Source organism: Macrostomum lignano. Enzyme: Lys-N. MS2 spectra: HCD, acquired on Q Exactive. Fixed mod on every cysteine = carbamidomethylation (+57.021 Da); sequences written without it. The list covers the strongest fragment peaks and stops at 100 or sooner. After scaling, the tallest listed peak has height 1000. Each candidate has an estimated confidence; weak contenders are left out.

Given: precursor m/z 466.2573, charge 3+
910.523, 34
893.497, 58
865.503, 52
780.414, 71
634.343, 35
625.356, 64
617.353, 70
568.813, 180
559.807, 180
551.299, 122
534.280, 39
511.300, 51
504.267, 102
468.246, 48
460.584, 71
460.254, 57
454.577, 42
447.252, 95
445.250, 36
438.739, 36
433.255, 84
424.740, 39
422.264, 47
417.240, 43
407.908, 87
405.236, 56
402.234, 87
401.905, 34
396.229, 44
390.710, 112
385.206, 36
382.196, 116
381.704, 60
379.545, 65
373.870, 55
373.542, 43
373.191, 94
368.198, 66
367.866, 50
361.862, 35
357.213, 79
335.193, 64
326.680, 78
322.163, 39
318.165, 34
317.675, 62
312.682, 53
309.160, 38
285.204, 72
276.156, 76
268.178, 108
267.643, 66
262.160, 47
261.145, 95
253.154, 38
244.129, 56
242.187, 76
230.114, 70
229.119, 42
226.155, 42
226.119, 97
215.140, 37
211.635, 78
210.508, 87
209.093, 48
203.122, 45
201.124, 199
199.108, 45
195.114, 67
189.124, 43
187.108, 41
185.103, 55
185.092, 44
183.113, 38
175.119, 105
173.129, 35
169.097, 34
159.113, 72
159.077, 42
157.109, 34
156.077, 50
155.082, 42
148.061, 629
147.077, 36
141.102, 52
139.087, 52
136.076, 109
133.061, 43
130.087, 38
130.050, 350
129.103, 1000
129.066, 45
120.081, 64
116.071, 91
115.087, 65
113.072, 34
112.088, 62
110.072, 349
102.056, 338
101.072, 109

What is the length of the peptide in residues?
The peptide is 11 residues long.

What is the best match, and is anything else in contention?
KRHETQIKDLE
Probability: 0.99

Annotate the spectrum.
m/z 101.072: immonium Q
m/z 102.056: immonium E
m/z 110.072: immonium H
m/z 112.088: immonium R-NH3
m/z 130.050: y1-H2O
m/z 148.061: y1
m/z 201.124: int(DL-CO)
m/z 203.122: b3-NH3++
m/z 211.635: b3++
m/z 229.119: int(DL)
m/z 230.114: int(TQ)
m/z 242.187: int(IK)
m/z 244.129: int(KD)
m/z 261.145: y2
m/z 267.643: b4-NH3++
m/z 268.178: b2-NH3
m/z 276.156: b4++
m/z 285.204: b2
m/z 317.675: b5-H2O++
m/z 318.165: b5-NH3++
m/z 326.680: b5++
m/z 357.213: int(IKD)
m/z 381.704: b6-H2O++
m/z 382.196: b6-NH3++
m/z 390.710: b6++
m/z 405.236: b3-NH3
m/z 422.264: b3
m/z 438.739: b7-NH3++
m/z 447.252: b7++
m/z 460.254: precursor-H2O+++
m/z 460.584: precursor-NH3+++
m/z 504.267: y4
m/z 511.300: b8++
m/z 534.280: b4-NH3
m/z 559.807: b9-H2O++
m/z 568.813: b9++
m/z 617.353: y5
m/z 625.356: b10++
m/z 634.343: b5-H2O
m/z 780.414: b6
m/z 865.503: a7
m/z 893.497: b7

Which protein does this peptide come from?
RING-type domain-containing protein (A0A1I8F259), residues 82 to 92; the same sequence is also encoded elsewhere (other genes: 1).

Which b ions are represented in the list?
b2, b3, b4, b5, b6, b7, b8, b9 and b10.